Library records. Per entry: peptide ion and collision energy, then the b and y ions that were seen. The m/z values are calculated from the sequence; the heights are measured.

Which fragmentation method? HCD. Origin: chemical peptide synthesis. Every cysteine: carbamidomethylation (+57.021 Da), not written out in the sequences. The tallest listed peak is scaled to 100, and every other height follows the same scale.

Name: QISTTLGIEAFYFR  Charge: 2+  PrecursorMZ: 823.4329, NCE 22
175.12  3 y1
242.15  26 b2
322.19  9 y2
329.18  5 b3
430.23  3 b4
485.25  14 y3
531.28  7 b5
608.82  2 y10 2+
632.32  14 y4
644.36  12 b6
701.38  5 b7
702.86  3 y12 2+
703.36  19 y5
759.40  2 y13 2+
832.40  43 y6
943.51  3 b9
945.48  16 y7
1002.50  100 y8
1014.55  2 b10
1115.59  35 y9
1161.61  2 b11
1216.64  18 y10
1317.68  12 y11
1404.72  58 y12
1517.80  2 y13

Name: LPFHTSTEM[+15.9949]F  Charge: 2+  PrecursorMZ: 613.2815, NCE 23
166.09  24 y1
211.14  5 b2
313.12  50 y2
358.21  1 b3
442.16  5 y3
457.22  13 b8 2+
495.27  6 b4
530.74  100 b9 2+
543.21  4 y4
556.74  30 y9 2+
596.32  6 b5
630.24  3 y5
683.35  4 b6
731.29  6 y6
784.40  8 b7
868.35  2 y7
913.44  56 b8
1015.42  7 y8
1060.48  24 b9
1112.47  10 y9

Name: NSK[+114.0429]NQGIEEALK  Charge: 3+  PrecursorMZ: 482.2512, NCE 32
147.11  22 y1
202.08  7 b2
260.20  18 y2
279.64  7 b4 2+
331.23  23 y3
343.66  2 b5 2+
351.71  2 y6 2+
372.18  4 b6 2+
444.22  11 b3
460.28  26 y4
558.26  7 b4
589.32  100 y5
622.34  4 y10 2+
665.85  4 y11 2+
686.32  1 b5
702.40  23 y6
743.34  7 b6
759.42  42 y7
887.48  4 y8
1001.53  6 y9